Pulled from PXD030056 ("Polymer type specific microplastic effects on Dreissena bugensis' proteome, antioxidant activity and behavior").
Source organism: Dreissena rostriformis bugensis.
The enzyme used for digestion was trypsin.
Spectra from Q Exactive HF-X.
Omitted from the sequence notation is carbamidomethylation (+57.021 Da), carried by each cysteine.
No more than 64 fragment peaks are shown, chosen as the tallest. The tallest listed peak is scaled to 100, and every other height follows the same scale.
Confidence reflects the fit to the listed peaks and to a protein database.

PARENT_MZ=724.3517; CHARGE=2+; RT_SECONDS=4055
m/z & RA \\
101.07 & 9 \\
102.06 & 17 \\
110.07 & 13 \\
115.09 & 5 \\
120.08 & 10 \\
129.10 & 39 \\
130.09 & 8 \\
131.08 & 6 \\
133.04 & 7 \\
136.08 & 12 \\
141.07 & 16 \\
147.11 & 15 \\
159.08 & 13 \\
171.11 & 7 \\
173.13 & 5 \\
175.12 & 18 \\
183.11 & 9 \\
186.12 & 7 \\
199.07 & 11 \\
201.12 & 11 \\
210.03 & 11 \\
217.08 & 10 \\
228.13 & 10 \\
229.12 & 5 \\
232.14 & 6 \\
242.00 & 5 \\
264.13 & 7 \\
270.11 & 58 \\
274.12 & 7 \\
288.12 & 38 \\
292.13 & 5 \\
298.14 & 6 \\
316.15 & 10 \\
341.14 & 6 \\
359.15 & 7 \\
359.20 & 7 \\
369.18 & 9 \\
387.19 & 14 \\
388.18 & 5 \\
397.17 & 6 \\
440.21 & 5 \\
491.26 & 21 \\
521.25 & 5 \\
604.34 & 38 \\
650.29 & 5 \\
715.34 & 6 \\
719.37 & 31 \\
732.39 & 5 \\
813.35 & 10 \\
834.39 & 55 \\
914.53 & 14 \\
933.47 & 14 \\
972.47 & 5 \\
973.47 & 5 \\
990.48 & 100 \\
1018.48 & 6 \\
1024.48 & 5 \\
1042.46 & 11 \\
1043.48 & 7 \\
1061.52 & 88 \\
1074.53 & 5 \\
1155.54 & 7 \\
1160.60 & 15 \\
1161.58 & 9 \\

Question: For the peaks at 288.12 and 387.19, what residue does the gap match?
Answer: Measured gap 99.07 versus residue mass 99.07: a match to valine (V).

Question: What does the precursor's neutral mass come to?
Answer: A neutral mass of 1446.689 Da follows from (m/z − 1.00728) × 2.

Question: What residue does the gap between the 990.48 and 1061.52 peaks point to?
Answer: For a gap of 71.04, the match is alanine (A), with residue mass 71.04.

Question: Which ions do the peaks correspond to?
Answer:
| m/z | ion |
|---|---|
| 175.12 | y1 +R |
| 232.14 | y2 +G |
| 491.26 | y5 +GTT |
| 604.34 | y6 +L |
| 719.37 | y7 +D |
| 834.39 | y8 +D |
| 933.47 | y9 +V |
| 990.48 | y10 +G |
| 1061.52 | y11 +A |
| 1160.60 | y12 +V |
| 159.08 | b2 +AS |
| 288.12 | b3 +E |
| 387.19 | b4 +V |
| 972.47 | y10-H2O |
| 141.07 | b2-H2O |
| 270.11 | b3-H2O |
| 369.18 | b4-H2O |
| 440.21 | b5-H2O |
| 131.08 | a2 |
| 715.34 | precursor-H2O++ |
| 171.11 | int(VA) |
| 199.07 | int(SE-H2O) |
| 201.12 | int(EV-CO) |
| 217.08 | int(SE) |
| 228.13 | int(VAG) |
| 229.12 | int(EV) |
| 298.14 | int(SEV-H2O) |
| 316.15 | int(SEV) |
| 102.06 | immonium E |
| 973.47 | y10-H2O 13C |

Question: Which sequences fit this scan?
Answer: ASEVAGVDDLGTTGR (99%)

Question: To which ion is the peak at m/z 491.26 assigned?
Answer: The signal at m/z 491.26 corresponds to y5, namely the last 5 residues (GTTGR), charge 1+.

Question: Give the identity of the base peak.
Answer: m/z 990.48 is assigned as y10, that is, the last 10 residues (GVDDLGTTGR), charge 1+.